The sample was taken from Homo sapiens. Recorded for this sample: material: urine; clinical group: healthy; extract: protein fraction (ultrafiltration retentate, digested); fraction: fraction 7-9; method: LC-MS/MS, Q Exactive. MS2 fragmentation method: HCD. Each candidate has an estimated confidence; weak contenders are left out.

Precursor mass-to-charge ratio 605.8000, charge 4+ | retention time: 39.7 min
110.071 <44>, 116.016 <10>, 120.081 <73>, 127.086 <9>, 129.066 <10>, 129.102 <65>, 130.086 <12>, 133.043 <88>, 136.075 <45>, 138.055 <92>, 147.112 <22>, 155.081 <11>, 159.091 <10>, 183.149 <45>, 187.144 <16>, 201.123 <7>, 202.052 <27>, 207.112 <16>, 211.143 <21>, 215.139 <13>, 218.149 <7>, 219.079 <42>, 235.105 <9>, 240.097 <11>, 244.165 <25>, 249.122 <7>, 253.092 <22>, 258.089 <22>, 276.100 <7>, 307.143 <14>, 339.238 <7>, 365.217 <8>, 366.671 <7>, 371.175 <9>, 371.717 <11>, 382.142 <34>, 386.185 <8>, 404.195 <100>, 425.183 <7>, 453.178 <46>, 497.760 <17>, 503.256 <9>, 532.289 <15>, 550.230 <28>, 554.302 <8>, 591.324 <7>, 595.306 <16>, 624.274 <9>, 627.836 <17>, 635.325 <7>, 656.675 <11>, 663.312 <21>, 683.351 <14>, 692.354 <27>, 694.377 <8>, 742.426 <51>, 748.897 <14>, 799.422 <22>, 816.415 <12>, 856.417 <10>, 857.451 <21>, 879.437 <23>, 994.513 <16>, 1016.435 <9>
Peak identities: 147.112 is y1 +K | 307.143 is y2 +C(+57.02) | 404.195 is y3 +P | 532.289 is y4 +K | 742.426 is y6 +PI | 371.717 is y6(2+) | 857.451 is y7 +D | 994.513 is y8 +H | 497.760 is y8(2+) | 554.302 is y9(2+) +L | 627.836 is y10(2+) +F | 692.354 is y11(2+) +E | 748.897 is y12(2+) +L | 799.422 is y13(2+) +T | 879.437 is y14(2+) +C(+57.02) | 656.675 is y16(3+) +PI | 219.079 is b2 +AM(+15.99) | 382.142 is b3 +Y | 453.178 is b4 +A | 550.230 is b5 +P | 663.312 is b6 +I | 129.102 is y1-H2O | 130.086 is y1-NH3 | 386.185 is y3-H2O | 683.351 is y11-H2O(2+) | 155.081 is b2-CH4SO | 425.183 is a4 | 635.325 is a6 | 183.149 is int PI-CO | 187.144 is int TL-CO | 207.112 is int YA-CO | 211.143 is int PI | 215.139 is int TL | 235.105 is int YA | 253.092 is int HD | 258.089 is int PC(+57.02) | 339.238 is int PIK | 371.175 is int PIC(+57.02) | 110.071 is Imm-H | 120.081 is Imm-F | 133.043 is Imm-C(cam) | 136.075 is Imm-Y
Leading candidate: AM(+15.99)YAPIC(+57.02)TLEFLHDPIKPC(+57.02)K (0.99)
Precursor error: -1.2 ppm; Explained intensity: 78%; Backbone bonds with an ion: 17 of 19; Protein match: Secreted frizzled-related protein 4 (SFRP4, Q6FHJ7); Location: 79-98; Observed mass: 2419.171 Da